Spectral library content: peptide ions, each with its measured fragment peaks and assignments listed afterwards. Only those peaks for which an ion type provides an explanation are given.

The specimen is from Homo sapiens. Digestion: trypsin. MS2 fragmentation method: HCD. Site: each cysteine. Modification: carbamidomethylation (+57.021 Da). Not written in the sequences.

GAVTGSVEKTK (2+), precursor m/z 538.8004
[101.071, 15] [a(2)],
[129.066, 23] [b(2)],
[129.102, 74] [y(1)-H2O],
[130.086, 12] [y(1)-NH3],
[147.113, 17] [y(1)],
[159.075, 9] [TG internal],
[173.128, 22] [VT-CO internal],
[183.113, 20] [VT-H2O internal],
[201.123, 27] [VT internal],
[228.097, 8] [TGS-H2O internal],
[228.134, 29] [b(3)],
[229.120, 5] [VE internal],
[230.150, 12] [y(2)-H2O],
[240.134, 31] [EK-H2O internal],
[246.109, 10] [TGS internal],
[248.160, 18] [y(2)],
[258.144, 16] [EK internal],
[329.180, 11] [b(4)],
[345.176, 8] [VTGS internal],
[346.200, 7] [y(6)²⁺],
[373.171, 9] [GSVE internal],
[374.711, 6] [y(7)²⁺],
[376.255, 28] [y(3)],
[416.230, 9] [y(8)-H2O²⁺],
[425.236, 13] [y(8)²⁺],
[444.241, 5] [SVEK internal],
[487.286, 6] [y(4)-H2O],
[505.297, 21] [y(4)],
[604.360, 13] [y(5)],
[691.397, 25] [y(6)],
[748.419, 82] [y(7)],
[831.450, 8] [y(8)-H2O],
[849.467, 100] [y(8)],
[948.528, 8] [y(9)]
Estimated confidence: 99%

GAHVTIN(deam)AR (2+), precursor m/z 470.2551
[110.072, 34] [immonium H],
[112.088, 2] [immonium R-NH3],
[158.093, 5] [y(1)-NH3],
[175.119, 12] [y(1)],
[187.145, 2] [TI-CO internal],
[209.104, 3] [AH internal],
[209.140, 15] [HV-CO internal],
[215.139, 3] [TI internal],
[228.146, 2] [y(2)-H2O],
[229.131, 7] [y(2)-NH3],
[237.135, 13] [HV internal],
[246.157, 100] [y(2)],
[248.115, 31] [b(3)-H2O],
[266.125, 40] [b(3)],
[337.200, 6] [a(4)],
[344.158, 3] [y(3)-NH3],
[361.185, 2] [y(3)],
[365.194, 5] [b(4)],
[406.226, 3] [y(7)²⁺],
[466.244, 3] [b(5)],
[474.267, 2] [y(4)],
[575.316, 30] [y(5)],
[656.372, 2] [y(6)-H2O],
[674.385, 25] [y(6)]
Estimated confidence: 99%

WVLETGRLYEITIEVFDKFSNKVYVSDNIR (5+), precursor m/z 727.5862
[120.081, 5] [immonium F],
[136.076, 8] [immonium Y],
[159.092, 21] [immonium W],
[175.119, 4] [y(1)],
[187.145, 5] [IT-CO internal],
[215.139, 9] [IT internal],
[235.144, 7] [VY-CO internal],
[243.133, 8] [LE internal],
[258.160, 100] [a(2)],
[263.139, 6] [VY internal],
[286.155, 43] [b(2)],
[344.181, 5] [LET internal],
[399.240, 4] [b(3)],
[402.246, 12] [y(3)],
[483.259, 6] [y(8)²⁺],
[517.274, 6] [y(4)],
[523.952, 6] [y(13)³⁺],
[524.287, 7] [y(13)³⁺+i],
[604.305, 38] [y(5)],
[644.337, 6] [y(16)³⁺],
[687.354, 3] [y(17)³⁺],
[703.373, 36] [y(6)],
[721.377, 9] [y(12)²⁺],
[722.881, 5] [b(12)-NH3²⁺],
[724.180, 10] [p-NH3⁵⁺],
[724.380, 20] [p-NH3⁵⁺+i],
[724.581, 23] [p-NH3⁵⁺+2i],
[724.782, 14] [p-NH3⁵⁺+3i],
[758.731, 6] [y(19)³⁺],
[785.423, 7] [y(13)²⁺],
[796.426, 5] [y(20)³⁺],
[833.939, 8] [y(14)-H2O²⁺],
[839.436, 7] [y(21)³⁺],
[842.935, 6] [y(14)²⁺],
[866.437, 77] [y(7)],
[916.475, 15] [y(15)²⁺],
[938.509, 4] [b(8)-NH3],
[965.505, 17] [y(8)],
[1030.527, 12] [y(17)²⁺],
[1087.069, 4] [y(18)²⁺],
[1128.585, 3] [y(19)-H2O²⁺],
[1137.596, 4] [y(19)²⁺],
[1230.621, 4] [b(10)-NH3]
Estimated confidence: 99%